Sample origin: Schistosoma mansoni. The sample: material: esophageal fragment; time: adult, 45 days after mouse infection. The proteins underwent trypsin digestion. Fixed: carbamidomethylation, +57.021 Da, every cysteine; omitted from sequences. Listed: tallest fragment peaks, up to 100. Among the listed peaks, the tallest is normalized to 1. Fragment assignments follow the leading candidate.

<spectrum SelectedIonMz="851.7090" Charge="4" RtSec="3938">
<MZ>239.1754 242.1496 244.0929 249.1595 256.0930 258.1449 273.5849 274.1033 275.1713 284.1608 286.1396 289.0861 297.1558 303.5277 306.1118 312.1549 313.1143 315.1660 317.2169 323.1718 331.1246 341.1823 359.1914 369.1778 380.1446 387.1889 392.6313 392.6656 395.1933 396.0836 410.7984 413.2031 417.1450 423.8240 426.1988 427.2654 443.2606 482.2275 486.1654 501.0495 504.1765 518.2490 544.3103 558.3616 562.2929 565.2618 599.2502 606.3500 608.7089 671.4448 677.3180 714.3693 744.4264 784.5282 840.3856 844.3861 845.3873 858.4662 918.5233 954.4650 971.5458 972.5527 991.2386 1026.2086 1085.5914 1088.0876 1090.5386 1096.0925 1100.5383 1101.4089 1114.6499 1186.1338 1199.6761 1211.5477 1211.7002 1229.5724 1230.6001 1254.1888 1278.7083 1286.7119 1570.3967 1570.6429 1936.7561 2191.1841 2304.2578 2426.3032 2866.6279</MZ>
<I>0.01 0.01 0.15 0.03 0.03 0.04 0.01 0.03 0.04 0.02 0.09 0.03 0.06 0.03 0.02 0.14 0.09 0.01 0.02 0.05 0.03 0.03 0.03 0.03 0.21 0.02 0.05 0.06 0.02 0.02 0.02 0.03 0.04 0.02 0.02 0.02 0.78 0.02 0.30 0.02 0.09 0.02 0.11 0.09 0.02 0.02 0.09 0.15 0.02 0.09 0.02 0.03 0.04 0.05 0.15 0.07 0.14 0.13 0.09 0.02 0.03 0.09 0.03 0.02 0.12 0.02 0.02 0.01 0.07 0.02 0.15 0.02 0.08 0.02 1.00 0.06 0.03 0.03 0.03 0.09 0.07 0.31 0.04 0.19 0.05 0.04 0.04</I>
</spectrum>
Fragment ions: {"2191.1841": "y20", "286.1396": "b3", "671.4448": "y6", "558.3616": "y5", "1100.5383": "b11", "2304.2578": "y21", "784.5282": "y7", "258.1449": "a3", "1278.7083": "y11", "359.1914": "a4", "369.1778": "b4-H2O", "387.1889": "b4", "317.2169": "y3", "427.2654": "y4-H2O", "1096.0925": "y20²⁺"}
Assignment: LDGTPVDTTSLIGVGDSRLEVNENHLILQGLK
Certainty: 0.90
Alternative assignments: none
Modified residues: none; Formula: C147H247N41O51; Bond coverage: 9 of 31; Measured neutral mass: 3402.807 Da; Residues the ladder does not order: L1-G3, P5-L11, G13-V21, N22-H25, L28-Q29, G30-K32